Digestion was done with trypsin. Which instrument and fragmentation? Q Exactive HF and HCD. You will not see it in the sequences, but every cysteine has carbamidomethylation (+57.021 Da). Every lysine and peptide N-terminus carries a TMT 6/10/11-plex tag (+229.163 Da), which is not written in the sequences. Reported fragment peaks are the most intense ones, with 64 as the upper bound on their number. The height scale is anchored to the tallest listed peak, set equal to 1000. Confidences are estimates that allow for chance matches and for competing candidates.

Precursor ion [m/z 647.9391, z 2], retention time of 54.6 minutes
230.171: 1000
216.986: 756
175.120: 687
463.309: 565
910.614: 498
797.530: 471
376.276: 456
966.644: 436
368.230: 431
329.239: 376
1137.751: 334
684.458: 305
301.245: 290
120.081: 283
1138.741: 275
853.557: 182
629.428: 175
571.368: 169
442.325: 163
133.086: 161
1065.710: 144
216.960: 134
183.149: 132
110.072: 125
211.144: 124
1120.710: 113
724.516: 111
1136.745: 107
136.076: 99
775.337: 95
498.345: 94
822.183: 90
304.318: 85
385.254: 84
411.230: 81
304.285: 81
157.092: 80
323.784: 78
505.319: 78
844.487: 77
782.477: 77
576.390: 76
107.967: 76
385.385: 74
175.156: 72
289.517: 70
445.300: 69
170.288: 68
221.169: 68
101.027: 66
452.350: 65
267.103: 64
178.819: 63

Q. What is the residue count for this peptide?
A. Peptide length = 9 residues.

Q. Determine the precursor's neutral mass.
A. 1293.864 Da, where the mass equals 2 times (m/z − 1.00728).

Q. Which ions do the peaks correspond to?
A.
y1 175.120
intact tag 230.171
a1 301.245
b1 329.239
y3-NH3 368.230
y3 385.254
b2 442.325
y4 498.345
b3 571.368
b4 684.458
y6 724.516
b5 797.530
y7 853.557
b6 910.614
y8 966.644

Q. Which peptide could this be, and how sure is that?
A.
- VIELLLPIR | secure, 99%

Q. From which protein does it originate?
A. Tetratricopeptide repeat protein 38 (Ttc38, D4ACL2), residues 437 to 445; number of other genes with the same peptide: 1.

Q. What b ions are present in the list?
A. b1, b2, b3, b4, b5 and b6.